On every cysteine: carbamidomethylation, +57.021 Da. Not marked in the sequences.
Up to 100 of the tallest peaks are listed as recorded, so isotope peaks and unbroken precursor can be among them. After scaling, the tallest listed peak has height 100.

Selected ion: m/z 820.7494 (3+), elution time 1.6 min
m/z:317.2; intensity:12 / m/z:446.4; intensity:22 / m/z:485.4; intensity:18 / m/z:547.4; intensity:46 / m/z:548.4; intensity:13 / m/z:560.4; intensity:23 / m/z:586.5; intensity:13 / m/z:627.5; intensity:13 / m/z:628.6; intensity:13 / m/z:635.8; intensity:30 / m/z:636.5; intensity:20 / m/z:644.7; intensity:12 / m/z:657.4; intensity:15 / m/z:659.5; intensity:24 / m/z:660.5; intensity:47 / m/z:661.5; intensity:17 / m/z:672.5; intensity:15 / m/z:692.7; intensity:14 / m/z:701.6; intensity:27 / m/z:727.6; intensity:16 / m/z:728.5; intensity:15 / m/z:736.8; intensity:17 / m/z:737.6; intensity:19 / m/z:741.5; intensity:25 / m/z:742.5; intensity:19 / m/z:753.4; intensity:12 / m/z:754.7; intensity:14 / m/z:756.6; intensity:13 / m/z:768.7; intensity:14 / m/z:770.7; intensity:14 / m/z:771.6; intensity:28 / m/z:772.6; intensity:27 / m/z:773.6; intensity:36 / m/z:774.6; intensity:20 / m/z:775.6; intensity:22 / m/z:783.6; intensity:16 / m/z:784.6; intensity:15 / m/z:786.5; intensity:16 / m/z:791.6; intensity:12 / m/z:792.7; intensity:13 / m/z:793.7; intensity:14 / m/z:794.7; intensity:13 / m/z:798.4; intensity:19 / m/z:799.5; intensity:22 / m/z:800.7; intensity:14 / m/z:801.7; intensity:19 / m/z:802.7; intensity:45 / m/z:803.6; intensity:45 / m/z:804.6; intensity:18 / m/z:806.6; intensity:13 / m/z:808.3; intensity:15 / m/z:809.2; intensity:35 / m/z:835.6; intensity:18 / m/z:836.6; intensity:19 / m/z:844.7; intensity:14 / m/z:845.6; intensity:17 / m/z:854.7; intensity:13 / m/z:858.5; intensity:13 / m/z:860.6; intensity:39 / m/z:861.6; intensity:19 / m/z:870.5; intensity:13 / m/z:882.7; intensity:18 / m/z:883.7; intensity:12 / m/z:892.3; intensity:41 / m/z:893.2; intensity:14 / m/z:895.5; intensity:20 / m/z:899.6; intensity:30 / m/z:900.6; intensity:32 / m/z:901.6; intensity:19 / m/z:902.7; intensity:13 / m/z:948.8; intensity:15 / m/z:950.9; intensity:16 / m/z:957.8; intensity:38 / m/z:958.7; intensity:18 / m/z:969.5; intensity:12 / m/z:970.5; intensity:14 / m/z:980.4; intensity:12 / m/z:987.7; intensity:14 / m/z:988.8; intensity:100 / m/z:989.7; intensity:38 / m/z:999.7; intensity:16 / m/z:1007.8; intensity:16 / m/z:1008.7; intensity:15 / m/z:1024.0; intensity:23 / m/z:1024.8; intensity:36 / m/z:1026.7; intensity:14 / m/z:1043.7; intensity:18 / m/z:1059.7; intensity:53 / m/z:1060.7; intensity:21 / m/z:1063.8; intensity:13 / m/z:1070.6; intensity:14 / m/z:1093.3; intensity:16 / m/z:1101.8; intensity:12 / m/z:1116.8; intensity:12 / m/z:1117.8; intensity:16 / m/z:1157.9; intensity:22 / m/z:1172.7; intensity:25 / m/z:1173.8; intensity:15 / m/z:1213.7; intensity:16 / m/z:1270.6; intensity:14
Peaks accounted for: y4 at 446.4; y5 +T at 547.4; y6 +I at 660.5; y7 +I at 773.6; y8 +S at 860.6; y10 +AQ at 1059.7; y11 +L at 1172.7; b5 at 485.4; b7 +GD at 657.4; b15^2 at 701.6; b18^2 +AQS at 844.7; b20^2 +II at 957.8; b24^2 at 1157.9; y7-NH3 at 756.6; b9-NH3 at 798.4; b12-H2O at 1070.6; b19-H2O^2 at 892.3; y9 or y20^2 at 988.8; y5 M+1 at 548.4; y6 M+1 at 661.5; y7 M+1 at 774.6; y8 M+1 at 861.6; y10 M+1 at 1060.7; y11 M+1 at 1173.8
ID: (+42.01)-ANDAAGDGTTTATVLAQSIITEGLK - 0.45
Precursor neutral mass: 2459.226 Da

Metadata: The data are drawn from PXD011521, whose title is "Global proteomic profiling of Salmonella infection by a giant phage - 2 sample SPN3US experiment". Digestion: trypsin. Measurements were performed with LTQ Orbitrap Velos as the instrument. Fragment m/z values are accurate only to about 0.5.